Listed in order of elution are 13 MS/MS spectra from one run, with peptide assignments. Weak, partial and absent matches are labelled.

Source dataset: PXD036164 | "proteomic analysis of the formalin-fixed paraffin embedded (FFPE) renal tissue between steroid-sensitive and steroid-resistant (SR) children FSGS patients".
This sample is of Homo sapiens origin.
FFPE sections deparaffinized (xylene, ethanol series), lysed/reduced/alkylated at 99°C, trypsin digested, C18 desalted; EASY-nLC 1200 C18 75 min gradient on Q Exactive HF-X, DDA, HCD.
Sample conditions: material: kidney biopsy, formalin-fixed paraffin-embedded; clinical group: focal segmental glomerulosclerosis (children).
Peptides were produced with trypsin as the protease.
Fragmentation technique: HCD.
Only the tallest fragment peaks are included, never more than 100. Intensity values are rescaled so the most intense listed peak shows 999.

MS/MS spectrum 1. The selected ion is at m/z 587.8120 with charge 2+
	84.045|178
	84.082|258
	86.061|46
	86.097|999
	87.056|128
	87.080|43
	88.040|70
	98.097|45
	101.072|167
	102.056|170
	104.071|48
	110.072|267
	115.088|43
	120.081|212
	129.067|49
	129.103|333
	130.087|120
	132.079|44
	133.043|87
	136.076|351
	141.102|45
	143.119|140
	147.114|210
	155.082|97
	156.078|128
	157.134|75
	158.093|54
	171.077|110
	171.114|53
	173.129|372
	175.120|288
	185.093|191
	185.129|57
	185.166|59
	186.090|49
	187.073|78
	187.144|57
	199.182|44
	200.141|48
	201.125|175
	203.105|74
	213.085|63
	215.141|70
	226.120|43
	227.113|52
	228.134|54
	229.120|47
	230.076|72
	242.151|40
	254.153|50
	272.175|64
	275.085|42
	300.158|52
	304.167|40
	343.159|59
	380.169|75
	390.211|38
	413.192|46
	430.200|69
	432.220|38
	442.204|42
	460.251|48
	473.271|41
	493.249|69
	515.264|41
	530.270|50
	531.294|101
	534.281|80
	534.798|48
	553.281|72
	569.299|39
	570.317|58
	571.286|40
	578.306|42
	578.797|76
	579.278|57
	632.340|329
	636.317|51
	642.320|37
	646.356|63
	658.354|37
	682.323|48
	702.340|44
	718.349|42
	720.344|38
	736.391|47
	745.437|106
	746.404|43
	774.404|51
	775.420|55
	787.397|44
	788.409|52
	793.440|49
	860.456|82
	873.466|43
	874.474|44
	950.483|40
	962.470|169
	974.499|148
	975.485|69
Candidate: SLNDITAK(fo)ER
Certainty: strong, 90%
Bonds covered: 8 of 9
Ion assignments: y1+ +R (175.12) | y2+ +E (304.17) | y3+ +K(fo) (460.25) | y4+ +A (531.29) | y5+ +T (632.34) | y6+ +I (745.44) | y7+ +D (860.46) | y8+ +N (974.50) | b2+ +SL (201.13) | b4+ +ND (430.20) | y1-NH3+ (158.09) | a2+ (173.13) | parent-H2O++ (578.80) | imm. E-H2O (84.05) | imm. L/I (86.10) | imm. N (87.06) | imm. D (88.04) | imm. E (102.06)

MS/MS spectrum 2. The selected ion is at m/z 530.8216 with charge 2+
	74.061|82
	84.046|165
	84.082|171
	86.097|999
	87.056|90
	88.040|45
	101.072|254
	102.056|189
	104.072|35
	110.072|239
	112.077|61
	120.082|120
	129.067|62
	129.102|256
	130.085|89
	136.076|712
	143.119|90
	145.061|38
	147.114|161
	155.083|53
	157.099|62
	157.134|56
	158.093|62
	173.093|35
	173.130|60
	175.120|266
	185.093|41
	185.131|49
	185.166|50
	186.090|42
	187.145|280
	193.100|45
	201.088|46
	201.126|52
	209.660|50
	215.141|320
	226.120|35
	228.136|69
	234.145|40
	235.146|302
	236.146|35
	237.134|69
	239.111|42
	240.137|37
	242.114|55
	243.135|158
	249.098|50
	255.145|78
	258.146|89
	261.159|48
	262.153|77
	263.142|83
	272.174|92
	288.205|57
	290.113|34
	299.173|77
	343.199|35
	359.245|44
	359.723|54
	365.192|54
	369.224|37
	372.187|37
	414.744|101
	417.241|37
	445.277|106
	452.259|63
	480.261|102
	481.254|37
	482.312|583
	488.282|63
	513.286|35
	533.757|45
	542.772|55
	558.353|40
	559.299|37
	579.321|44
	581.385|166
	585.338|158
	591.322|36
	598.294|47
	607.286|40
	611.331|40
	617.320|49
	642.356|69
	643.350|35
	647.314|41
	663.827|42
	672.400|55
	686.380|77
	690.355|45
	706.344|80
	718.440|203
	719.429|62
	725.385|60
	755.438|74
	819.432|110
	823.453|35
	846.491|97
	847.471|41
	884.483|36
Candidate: TLQHVPIPR
Certainty: very strong, 99%
Bonds covered: 6 of 8
Ion assignments: y1+ +R (175.12) | y2+ +P (272.17) | y4+ +PI (482.31) | y5+ +V (581.39) | y6+ +H (718.44) | y6++ (359.72) | y7+ +Q (846.49) | b2+ +TL (215.14) | b3+ +Q (343.20) | b4+ +H (480.26) | b5+ +V (579.32) | y1-NH3+ (158.09) | y2-NH3+ (255.15) | a1+ (74.06) | a2+ (187.15) | internal QHV (365.19) | imm. Q-NH3 (84.05) | imm. L/I (86.10) | imm. Q (101.07) | imm. H (110.07)

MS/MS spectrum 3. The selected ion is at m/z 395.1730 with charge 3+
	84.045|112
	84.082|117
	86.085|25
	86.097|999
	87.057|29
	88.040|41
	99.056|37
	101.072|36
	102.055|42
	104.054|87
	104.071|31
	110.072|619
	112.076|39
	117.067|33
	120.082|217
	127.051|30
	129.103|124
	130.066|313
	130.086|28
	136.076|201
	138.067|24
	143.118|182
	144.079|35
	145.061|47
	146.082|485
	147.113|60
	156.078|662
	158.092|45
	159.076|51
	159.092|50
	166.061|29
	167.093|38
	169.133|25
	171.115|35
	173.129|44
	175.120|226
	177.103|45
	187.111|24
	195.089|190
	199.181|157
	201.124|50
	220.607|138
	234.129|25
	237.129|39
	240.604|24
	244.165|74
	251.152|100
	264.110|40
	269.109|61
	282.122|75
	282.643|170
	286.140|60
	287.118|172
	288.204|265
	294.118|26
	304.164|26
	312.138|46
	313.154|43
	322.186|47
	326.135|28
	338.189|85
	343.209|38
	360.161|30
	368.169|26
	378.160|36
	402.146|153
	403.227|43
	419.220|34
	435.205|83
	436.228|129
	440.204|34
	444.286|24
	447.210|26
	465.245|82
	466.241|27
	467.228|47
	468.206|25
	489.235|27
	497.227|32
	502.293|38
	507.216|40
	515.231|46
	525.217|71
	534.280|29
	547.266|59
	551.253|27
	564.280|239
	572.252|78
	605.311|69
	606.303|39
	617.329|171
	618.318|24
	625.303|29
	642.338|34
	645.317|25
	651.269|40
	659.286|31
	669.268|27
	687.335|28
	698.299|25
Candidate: HGSWGSGLDMH
Certainty: very strong, 99%
Bonds covered: 9 of 10
Ion assignments: y1+ +H (156.08) | y2+ +M (287.12) | y3+ +D (402.15) | y4+ +L (515.23) | y5+ +G (572.25) | y6+ +S (659.29) | b2+ +HG (195.09) | b3+ +S (282.12) | b4+ +W (468.21) | b5+ +G (525.22) | y1-H2O+ (138.07) | y2-H2O+ (269.11) | y4-H2O+ (497.23) | y7-H2O+ (698.30) | b3-H2O+ (264.11) | b5-H2O+ (507.22) | b7-H2O+ (651.27) | b7-H2O++ (326.14) | a2+ (167.09) | a4+ (440.20) | internal GLD (286.14) | internal LDM (360.16) | imm. L/I (86.10) | imm. D (88.04) | imm. M (104.05) | imm. H (110.07) | imm. W (159.09)

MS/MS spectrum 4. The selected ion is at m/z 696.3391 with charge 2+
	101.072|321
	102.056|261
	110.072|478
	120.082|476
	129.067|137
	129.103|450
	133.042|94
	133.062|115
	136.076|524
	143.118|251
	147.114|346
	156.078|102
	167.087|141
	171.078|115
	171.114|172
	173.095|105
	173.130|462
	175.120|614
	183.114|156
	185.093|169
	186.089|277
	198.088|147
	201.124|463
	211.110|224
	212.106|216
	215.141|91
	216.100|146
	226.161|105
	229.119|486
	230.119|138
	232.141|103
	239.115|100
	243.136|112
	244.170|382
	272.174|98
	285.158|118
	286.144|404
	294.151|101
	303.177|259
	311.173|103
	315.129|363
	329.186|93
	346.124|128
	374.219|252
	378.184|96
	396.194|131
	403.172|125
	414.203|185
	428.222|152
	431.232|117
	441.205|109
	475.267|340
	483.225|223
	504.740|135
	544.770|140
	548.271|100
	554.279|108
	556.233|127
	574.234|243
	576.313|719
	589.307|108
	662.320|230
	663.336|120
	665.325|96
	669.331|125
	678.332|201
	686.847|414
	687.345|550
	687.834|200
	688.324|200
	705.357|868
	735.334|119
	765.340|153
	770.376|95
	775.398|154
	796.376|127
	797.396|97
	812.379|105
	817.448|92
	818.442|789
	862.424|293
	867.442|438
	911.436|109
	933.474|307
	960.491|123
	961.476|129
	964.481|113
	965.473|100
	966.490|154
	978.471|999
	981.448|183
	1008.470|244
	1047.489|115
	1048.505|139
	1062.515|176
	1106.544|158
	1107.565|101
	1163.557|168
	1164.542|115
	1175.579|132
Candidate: (fo)-TVGQC(cam)LETTAQR
Certainty: strong, 85%
Bonds covered: 10 of 11
Ion assignments: y1+ +R (175.12) | y2+ +Q (303.18) | y3+ +A (374.22) | y4+ +T (475.27) | y5+ +T (576.31) | y6+ +E (705.36) | y7+ +L (818.44) | y8+ +C(cam) (978.47) | y9+ +Q (1106.54) | y10+ +G (1163.56) | b2+ +(fo)-TV (229.12) | b3+ +G (286.14) | b4+ +Q (414.20) | b5+ +C(cam) (574.23) | y6-H2O+ (687.35) | y6-NH3+ (688.32) | y9-H2O++ (544.77) | b2-H2O+ (211.11) | b4-H2O+ (396.19) | b5-H2O+ (556.23) | a1+ (102.06) | a2+ (201.12) | parent-NH3++ (687.83) | internal VGQ (285.16) | imm. Q (101.07) | imm. C(cam) (133.04)

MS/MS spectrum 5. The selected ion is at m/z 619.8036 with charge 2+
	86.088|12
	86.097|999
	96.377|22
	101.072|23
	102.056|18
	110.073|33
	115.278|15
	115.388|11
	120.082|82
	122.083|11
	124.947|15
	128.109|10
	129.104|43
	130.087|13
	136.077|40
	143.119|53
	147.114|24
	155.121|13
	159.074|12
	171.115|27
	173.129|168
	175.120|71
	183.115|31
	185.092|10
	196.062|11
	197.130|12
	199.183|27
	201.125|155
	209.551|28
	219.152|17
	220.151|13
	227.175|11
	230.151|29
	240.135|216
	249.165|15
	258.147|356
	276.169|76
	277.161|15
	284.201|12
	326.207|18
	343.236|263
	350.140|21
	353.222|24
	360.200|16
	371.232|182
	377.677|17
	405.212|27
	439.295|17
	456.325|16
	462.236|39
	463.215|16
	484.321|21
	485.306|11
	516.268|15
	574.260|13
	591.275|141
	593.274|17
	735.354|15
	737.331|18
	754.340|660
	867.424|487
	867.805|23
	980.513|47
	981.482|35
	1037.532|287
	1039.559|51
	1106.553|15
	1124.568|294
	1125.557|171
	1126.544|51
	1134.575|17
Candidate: KEKEM(ox)NGETR picked at isotope +1
Certainty: moderate, 65%
Ion assignments: y1+ +R (175.12) | y2+ +T (276.17) | y3+ +E (405.21) | y4+ +G (462.24) | b2+ +KE (258.15) | b2-H2O+ (240.14) | a2+ (230.15) | imm. E (102.06)

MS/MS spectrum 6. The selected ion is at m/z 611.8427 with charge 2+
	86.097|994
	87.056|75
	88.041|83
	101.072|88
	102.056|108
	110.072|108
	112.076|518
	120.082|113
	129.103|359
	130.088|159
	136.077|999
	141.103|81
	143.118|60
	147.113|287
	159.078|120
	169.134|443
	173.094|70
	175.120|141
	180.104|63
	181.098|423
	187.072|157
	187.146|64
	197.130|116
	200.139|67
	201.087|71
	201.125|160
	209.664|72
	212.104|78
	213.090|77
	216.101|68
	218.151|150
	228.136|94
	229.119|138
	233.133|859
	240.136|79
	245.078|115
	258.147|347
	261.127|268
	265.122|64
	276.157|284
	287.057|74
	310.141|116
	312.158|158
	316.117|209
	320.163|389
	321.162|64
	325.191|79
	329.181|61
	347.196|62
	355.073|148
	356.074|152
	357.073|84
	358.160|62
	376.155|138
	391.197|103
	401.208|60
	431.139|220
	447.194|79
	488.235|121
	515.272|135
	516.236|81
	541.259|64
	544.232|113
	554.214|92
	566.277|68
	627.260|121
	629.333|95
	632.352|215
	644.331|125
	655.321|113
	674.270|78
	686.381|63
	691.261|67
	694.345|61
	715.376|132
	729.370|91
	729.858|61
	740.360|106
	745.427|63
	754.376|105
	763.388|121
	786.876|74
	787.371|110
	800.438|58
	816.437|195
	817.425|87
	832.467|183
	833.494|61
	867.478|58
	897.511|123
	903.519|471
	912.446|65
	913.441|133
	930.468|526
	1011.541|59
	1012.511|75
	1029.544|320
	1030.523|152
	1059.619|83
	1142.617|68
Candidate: YK(fo)ASITALEAK
Certainty: weak, 50%
Could also be: (fo)-YKASITALEAK [weak, 40%]
The fragments leave the site open.
Ion assignments (first sequence): y1+ +K (147.11) | y2+ +A (218.15) | y3+ +E (347.20) | y6+ +TAL (632.35) | y8+ +SI (832.47) | y9+ +A (903.52) | y10+ +K(fo) (1059.62) | b2+ +YK(fo) (320.16) | b3+ +A (391.20) | b7+ (763.39) | y1-H2O+ (129.10) | y1-NH3+ (130.09) | y2-H2O+ (200.14) | y2-NH3+ (201.13) | y3-H2O+ (329.18) | imm. L/I (86.10) | imm. E (102.06) | imm. Y (136.08)

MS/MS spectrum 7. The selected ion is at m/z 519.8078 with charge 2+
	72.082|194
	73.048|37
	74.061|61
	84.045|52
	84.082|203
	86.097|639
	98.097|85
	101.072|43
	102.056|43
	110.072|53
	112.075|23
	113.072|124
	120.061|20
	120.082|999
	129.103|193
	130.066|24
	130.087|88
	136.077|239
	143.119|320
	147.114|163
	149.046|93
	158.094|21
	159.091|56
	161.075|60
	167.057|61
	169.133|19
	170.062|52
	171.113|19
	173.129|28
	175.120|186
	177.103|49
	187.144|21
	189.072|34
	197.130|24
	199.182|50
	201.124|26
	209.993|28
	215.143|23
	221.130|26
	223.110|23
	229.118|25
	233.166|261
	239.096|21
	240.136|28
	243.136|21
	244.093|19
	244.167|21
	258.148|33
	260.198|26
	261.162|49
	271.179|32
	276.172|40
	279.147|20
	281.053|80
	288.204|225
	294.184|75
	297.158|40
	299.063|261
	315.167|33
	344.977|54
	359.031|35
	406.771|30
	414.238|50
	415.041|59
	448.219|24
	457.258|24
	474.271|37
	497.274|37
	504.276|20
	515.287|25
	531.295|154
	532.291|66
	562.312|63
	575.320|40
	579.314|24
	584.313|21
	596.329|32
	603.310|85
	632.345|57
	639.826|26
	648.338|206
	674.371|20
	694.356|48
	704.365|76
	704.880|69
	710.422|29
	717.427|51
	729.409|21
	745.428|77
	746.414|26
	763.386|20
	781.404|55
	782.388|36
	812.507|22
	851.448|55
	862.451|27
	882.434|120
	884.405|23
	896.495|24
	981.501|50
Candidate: K(me)FVADGIFK
Certainty: moderate, 75%
Ion assignments: y1+ +K (147.11) | y2+ +F (294.18) | y5+ +DGI (579.31) | y8+ +FVA (896.50) | b5+ (575.32) | b6+ +G (632.35) | b7+ +I (745.43) | y1-H2O+ (129.10) | y1-NH3+ (130.09) | y2-H2O+ (276.17) | internal ADG (244.09) | imm. V (72.08) | imm. K-NH3 (84.08) | imm. L/I (86.10) | imm. F (120.08)

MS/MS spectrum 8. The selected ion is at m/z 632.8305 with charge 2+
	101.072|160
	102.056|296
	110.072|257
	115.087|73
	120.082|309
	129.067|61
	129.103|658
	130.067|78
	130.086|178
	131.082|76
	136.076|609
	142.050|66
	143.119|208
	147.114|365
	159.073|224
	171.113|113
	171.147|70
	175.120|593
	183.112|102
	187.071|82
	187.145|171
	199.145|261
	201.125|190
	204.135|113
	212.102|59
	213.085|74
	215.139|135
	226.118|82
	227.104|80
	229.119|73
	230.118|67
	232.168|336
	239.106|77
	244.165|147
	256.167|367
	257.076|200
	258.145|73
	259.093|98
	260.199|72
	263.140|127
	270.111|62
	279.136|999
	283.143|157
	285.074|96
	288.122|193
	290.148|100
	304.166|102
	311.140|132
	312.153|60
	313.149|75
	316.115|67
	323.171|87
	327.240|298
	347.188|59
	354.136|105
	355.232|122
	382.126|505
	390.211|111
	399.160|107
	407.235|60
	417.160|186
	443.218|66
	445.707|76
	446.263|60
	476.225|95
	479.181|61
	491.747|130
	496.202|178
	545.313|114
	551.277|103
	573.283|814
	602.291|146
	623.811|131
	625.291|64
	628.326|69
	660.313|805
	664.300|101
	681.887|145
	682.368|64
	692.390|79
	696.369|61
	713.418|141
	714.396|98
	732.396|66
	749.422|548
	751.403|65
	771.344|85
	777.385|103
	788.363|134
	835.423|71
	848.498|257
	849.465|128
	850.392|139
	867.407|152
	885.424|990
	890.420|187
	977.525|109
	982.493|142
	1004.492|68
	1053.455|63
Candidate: none found

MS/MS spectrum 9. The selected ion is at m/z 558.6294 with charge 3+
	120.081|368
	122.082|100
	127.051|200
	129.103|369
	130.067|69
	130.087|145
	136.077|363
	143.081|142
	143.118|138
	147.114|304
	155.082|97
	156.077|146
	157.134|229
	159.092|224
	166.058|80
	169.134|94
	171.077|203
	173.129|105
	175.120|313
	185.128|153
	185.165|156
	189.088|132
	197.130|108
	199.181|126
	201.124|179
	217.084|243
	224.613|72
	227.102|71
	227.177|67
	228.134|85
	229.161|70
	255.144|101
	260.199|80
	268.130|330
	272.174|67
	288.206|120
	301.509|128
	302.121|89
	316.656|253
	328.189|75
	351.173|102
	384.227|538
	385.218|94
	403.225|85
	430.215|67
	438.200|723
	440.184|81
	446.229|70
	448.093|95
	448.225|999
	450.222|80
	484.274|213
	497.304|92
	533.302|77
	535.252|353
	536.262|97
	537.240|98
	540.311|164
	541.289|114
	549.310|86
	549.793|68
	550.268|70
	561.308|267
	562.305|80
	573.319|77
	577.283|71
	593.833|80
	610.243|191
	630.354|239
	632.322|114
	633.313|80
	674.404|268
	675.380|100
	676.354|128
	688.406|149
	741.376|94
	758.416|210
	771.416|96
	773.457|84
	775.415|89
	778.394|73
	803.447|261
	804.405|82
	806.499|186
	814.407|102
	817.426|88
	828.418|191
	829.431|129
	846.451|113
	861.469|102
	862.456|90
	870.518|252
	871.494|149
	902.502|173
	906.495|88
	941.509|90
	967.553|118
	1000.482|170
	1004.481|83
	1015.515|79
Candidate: GDP(ox)GPP(ox)GPPPVILPGM(ox)K
Certainty: weak, 40%
Could also be: GDP(ox)GPP(ox)GPPPVILP(ox)GMK [very weak, 20%]
The fragments leave the site open.
Ion assignments (first sequence): y1+ +K (147.11) | y3+ +GM(ox) (351.17) | y4+ +P (448.23) | y4++ (224.61) | y5+ +L (561.31) | y6+ +I (674.40) | y7+ +V (773.46) | y8+ +P (870.52) | y9+ +P (967.55) | b5+ (440.18) | b7+ +P(ox)G (610.24) | b11+ (1000.48) | y1-H2O+ (129.10) | y1-NH3+ (130.09) | y4-CH4SO+ (384.23) | y4-H2O+ (430.22)

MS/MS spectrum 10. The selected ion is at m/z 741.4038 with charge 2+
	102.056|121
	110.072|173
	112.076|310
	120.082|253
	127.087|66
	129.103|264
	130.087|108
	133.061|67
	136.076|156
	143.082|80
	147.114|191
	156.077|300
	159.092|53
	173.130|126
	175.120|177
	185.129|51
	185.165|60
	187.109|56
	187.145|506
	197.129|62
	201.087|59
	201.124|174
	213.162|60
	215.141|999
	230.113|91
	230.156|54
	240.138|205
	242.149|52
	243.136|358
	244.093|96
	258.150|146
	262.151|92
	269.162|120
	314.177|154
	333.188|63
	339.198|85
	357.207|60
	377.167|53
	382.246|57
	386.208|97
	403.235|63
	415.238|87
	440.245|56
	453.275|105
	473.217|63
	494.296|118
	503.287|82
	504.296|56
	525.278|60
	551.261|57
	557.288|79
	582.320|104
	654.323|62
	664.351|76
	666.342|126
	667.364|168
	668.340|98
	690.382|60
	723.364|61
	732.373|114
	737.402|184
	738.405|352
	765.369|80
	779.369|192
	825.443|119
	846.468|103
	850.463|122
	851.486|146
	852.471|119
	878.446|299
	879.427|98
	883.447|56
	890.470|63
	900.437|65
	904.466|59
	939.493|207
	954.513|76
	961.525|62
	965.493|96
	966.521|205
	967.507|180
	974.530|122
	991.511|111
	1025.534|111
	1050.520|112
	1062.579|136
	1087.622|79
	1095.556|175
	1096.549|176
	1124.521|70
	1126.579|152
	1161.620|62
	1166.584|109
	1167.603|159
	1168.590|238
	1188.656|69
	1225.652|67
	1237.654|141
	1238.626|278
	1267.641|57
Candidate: (fo)-HQTLQGVAFPISR
Certainty: very weak, 35%
Could also be: SIGQRHAQLC(cam)RR [very weak, 10%]
More than one sequence is compatible with the scan.
Ion assignments (first sequence): y1+ +R (175.12) | y2+ +S (262.15) | y6+ (690.38) | y8+ +GV (846.47) | y9+ +Q (974.53) | y10+ +L (1087.62) | y11+ +T (1188.66) | b12++ (654.32) | y8-NH3++ (415.24) | parent-H2O++ (732.37) | imm. H (110.07) | imm. F (120.08)

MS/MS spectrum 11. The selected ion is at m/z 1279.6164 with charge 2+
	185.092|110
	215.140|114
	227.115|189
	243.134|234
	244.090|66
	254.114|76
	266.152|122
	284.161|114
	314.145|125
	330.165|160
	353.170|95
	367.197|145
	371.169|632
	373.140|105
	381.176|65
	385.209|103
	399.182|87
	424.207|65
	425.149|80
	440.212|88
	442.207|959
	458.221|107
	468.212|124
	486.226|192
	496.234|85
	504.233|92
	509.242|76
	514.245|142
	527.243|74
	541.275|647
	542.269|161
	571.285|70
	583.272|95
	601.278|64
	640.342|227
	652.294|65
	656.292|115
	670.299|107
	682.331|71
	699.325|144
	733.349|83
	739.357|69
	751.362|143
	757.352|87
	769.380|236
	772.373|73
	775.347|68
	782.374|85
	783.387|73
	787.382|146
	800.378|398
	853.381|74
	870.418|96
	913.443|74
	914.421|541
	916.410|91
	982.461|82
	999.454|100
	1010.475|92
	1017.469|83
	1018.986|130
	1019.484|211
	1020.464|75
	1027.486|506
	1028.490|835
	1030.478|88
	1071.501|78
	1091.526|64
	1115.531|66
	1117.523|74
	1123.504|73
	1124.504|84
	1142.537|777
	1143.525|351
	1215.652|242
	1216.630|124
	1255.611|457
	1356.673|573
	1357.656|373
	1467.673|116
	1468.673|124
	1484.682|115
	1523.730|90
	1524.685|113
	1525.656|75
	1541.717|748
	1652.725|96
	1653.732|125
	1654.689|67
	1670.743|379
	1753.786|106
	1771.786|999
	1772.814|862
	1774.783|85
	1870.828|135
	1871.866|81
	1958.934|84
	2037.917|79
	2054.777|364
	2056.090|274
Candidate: IESSSPSVTEGQTLDLNC(cam)VVAGSAH
Certainty: very strong, 99%
Bonds covered: 19 of 24
Ion assignments: y2+ +AH (227.12) | y3+ +S (314.15) | y4+ +G (371.17) | y5+ +A (442.21) | y6+ +V (541.28) | y7+ +V (640.34) | y8+ +C(cam) (800.38) | y9+ +N (914.42) | y10+ +L (1027.49) | y11+ +D (1142.54) | y12+ +L (1255.61) | y13+ +T (1356.67) | y15+ +GQ (1541.72) | y21++ (1071.50) | b2+ +IE (243.13) | b3+ +S (330.17) | b5+ +SS (504.23) | b6+ +P (601.28) | b8+ +SV (787.38) | b10+ +TE (1017.47) | y8-H2O+ (782.37) | y10-NH3+ (1010.48) | y11-H2O+ (1124.50) | y14-NH3+ (1467.67) | y15-H2O+ (1523.73) | y15-NH3+ (1524.69) | y16-NH3+ (1653.73) | y17-H2O+ (1753.79) | y20-NH3+ (2037.92) | y20-H2O++ (1018.99) | y20-NH3++ (1019.48) | b4-H2O+ (399.18) | b5-H2O+ (486.23) | b6-H2O+ (583.27) | b7-H2O+ (670.30) | b8-H2O+ (769.38) | b9-H2O+ (870.42) | b10-H2O+ (999.45) | a2+ (215.14) | internal SP (185.09) | internal PSV-H2O (266.15) | internal PSV (284.16) | internal PSVT (385.21) | y14-NH3+ isotope (1468.67)

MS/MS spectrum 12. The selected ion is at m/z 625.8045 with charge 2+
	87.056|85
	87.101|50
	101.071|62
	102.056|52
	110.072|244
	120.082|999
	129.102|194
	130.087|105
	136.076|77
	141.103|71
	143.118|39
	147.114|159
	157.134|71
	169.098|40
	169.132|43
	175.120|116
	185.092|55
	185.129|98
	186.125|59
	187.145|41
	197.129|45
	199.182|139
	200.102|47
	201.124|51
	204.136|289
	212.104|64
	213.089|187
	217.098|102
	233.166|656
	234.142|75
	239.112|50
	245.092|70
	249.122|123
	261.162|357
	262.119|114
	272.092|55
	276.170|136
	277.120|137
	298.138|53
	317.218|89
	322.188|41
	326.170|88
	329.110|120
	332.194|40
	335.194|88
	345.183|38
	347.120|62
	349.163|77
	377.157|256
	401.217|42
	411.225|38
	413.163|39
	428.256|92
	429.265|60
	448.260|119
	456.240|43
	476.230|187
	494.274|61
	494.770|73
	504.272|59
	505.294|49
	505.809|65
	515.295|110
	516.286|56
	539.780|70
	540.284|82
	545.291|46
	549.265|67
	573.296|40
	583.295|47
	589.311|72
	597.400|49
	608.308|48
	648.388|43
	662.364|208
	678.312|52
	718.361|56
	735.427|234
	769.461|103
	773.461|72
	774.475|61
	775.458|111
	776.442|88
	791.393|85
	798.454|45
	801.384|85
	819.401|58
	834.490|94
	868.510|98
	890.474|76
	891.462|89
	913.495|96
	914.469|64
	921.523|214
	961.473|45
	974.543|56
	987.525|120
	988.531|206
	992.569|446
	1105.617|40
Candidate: (fo)-SSSGLLEWESK
Certainty: very weak, 35%
Ion assignments: y1+ +K (147.11) | y2+ +S (234.14) | y4+ +WE (549.27) | y5+ +E (678.31) | y6+ +L (791.39) | b4+ (347.12) | b6+ +LL (573.30) | y1-H2O+ (129.10) | y1-NH3+ (130.09) | y3-H2O+ (345.18) | b3-H2O+ (272.09) | b4-H2O+ (329.11) | a6+ (545.29) | imm. E (102.06)

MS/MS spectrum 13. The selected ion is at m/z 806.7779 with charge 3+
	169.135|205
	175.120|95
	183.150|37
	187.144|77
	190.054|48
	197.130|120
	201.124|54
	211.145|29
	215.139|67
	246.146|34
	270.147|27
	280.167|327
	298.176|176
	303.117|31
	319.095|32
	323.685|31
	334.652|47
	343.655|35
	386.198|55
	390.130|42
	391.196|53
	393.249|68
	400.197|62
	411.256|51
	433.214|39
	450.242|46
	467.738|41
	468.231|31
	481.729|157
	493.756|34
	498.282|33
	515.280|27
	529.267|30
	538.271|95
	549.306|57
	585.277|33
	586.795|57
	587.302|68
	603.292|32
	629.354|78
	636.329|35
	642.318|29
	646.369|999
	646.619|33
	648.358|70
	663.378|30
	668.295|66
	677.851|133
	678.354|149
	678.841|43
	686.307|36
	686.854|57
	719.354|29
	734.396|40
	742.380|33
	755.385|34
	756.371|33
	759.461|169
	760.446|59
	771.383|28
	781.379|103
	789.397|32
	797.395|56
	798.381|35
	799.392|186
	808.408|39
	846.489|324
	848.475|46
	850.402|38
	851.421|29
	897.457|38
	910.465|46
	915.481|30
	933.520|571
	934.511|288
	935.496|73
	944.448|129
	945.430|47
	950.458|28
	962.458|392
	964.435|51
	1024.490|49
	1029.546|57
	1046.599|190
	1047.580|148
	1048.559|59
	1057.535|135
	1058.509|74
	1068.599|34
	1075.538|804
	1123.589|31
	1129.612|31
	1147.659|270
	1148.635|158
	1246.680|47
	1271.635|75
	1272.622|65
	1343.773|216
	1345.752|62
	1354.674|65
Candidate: (fo)-HHGPQTLYLPVTLSSIPVFQR
Certainty: moderate, 75%
Ion assignments: y1+ +R (175.12) | y3+ +FQ (450.24) | y4+ +V (549.31) | y5+ +P (646.37) | y5++ (323.69) | y6+ +I (759.46) | y7+ +S (846.49) | y8+ +S (933.52) | y9+ +L (1046.60) | y10+ +T (1147.66) | y12+ +PV (1343.77) | b2+ +(fo)-HH (303.12) | b6+ (686.31) | b6++ (343.66) | b7+ +L (799.39) | b7++ (400.20) | b8+ +Y (962.46) | b8++ (481.73) | b9+ +L (1075.54) | b9++ (538.27) | b10++ +P (586.80) | b11+ +V (1271.64) | b11++ (636.33) | b12++ +T (686.85) | b17++ (935.50) | y3-NH3+ (433.21) | y9-NH3++ (515.28) | y12-H2O++ (663.38) | b6-H2O+ (668.30) | b6-H2O++ (334.65) | b7-H2O+ (781.38) | b7-H2O++ (391.20) | b8-H2O+ (944.45) | b8-NH3+ (945.43) | b9-H2O+ (1057.54) | b9-NH3+ (1058.51) | b9-H2O++ (529.27) | b12-H2O+ (1354.67) | b12-H2O++ (677.85) | b12-NH3++ (678.35) | b13-H2O++ (734.40) | internal PV-CO (169.14) | internal LP-CO (183.15) | internal TL-CO (187.14) | internal PV (197.13) | internal VT (201.12) | internal LP (211.15) | internal TL (215.14) | internal PVT-H2O (280.17) | internal PVT (298.18) | b10++ isotope (587.30)